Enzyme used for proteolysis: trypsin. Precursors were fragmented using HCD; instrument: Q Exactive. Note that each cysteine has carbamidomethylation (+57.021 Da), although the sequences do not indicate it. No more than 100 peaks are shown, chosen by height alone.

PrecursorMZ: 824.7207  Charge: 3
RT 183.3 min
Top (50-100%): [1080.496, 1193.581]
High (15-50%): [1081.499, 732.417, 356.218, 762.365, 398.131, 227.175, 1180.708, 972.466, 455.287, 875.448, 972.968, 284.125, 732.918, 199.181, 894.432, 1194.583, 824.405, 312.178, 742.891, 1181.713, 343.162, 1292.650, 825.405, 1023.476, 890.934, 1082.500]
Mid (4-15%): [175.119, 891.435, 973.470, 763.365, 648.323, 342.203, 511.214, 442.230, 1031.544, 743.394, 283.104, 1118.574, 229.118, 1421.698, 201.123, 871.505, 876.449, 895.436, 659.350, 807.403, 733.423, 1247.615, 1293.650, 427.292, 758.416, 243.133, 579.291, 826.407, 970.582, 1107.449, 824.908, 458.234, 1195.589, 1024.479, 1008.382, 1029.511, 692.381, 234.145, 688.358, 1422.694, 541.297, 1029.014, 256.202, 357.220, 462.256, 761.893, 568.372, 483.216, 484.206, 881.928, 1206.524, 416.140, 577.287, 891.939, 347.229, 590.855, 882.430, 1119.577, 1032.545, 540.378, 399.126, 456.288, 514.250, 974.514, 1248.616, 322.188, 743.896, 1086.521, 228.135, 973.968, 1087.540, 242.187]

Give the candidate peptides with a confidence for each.
1) EGNDLYEEFKESGVINADDLSK (confidence 0.99)

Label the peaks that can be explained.
| m/z | ion |
|---|---|
| 762.365 | y7 |
| 398.131 | b4-H2O |
| 972.466 | y17^2+ |
| 875.448 | y8 |
| 972.968 | y17^2+ isotope |
| 343.162 | NDL internal |
| 890.934 | y16^2+ |
| 891.435 | y16^2+ isotope |
| 973.470 | y17^2+ 2nd isotope |
| 763.365 | y7 isotope |
| 648.323 | y6 |
| 511.214 | b5-H2O |
| 1031.544 | y10 |
| 283.104 | b3-H2O |
| 1118.574 | y11 |
| 876.449 | y8 isotope |
| 1247.615 | y12 |
| 1029.511 | y18^2+ isotope |
| 234.145 | y2 |
| 688.358 | y13^2+ |
| 1029.014 | y18^2+ |
| 462.256 | y4 |
| 761.893 | y14^2+ |
| 881.928 | y16-H2O^2+ |
| 416.140 | b4 |
| 577.287 | y5 |
| 891.939 | y16^2+ 2nd isotope |
| 347.229 | y3 |
| 882.430 | y16-H2O^2+ isotope |
| 1119.577 | y11 isotope |
| 1032.545 | y10 isotope |
| 974.514 | y9 |
| 1248.616 | y12 isotope |
| 1086.521 | y19^2+ |
| 973.968 | y17^2+ 3rd isotope |
Probably mixed in: LLEVLGESDIQEFR, 2+, precursor 824.43. Ions: y1 175.119, b2 227.175, y2 322.188, b3 356.218, b4 455.287, b5 568.372, y4 579.291, y6 807.403, y7 894.432, y8 1023.476, y9 1080.496, y10 1193.581, y11 1292.650, y12 1421.698